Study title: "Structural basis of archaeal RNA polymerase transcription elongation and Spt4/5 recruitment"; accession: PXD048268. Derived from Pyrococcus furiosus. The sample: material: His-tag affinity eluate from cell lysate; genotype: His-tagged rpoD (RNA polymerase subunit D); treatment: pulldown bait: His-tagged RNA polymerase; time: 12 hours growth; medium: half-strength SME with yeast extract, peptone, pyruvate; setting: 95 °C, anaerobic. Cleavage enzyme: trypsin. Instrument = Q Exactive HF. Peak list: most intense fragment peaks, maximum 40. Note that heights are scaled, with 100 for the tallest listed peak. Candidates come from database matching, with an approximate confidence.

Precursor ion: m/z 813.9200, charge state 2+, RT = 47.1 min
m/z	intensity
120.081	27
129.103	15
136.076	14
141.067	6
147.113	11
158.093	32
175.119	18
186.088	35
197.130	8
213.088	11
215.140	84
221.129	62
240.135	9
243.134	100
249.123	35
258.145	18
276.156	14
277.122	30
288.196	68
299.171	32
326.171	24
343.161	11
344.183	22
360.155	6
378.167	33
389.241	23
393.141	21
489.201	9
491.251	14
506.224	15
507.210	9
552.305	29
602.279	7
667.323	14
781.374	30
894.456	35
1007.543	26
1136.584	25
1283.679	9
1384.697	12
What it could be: {"IETFEIINDYLEK": "99%"}
Molecular formula: C75H115N15O25 | Matched intensity: 73% | Bond coverage: 11 of 12 | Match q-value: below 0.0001 | Protein match: Vitamin B12-dependent ribonucleoside-diphosphate reductase (rnr, E7FHX6) | Organism: Pyrococcus furiosus | Observed mass: 1625.825 Da
Peaks accounted for:
120.081	27	imm. F
129.103	15	y1-H2O
136.076	14	imm. Y
141.067	6	none
147.113	11	y1
158.093	32	none
175.119	18	none
186.088	35	none
197.130	8	none
213.088	11	none
215.140	84	a2
221.129	62	TF-CO internal
240.135	9	none
243.134	100	b2
249.123	35	TF internal
258.145	18	y2-H2O
276.156	14	y2
277.122	30	none
288.196	68	none
299.171	32	none
326.171	24	b3-H2O
343.161	11	IND internal
344.183	22	b3
360.155	6	ETF-H2O internal
378.167	33	ETF internal
389.241	23	y3
393.141	21	NDY internal
489.201	9	none
491.251	14	b4
506.224	15	INDY internal
507.210	9	ETFE internal
552.305	29	y4
602.279	7	b5-H2O
667.323	14	y5
781.374	30	y6
894.456	35	y7
1007.543	26	y8
1136.584	25	y9
1283.679	9	none
1384.697	12	y11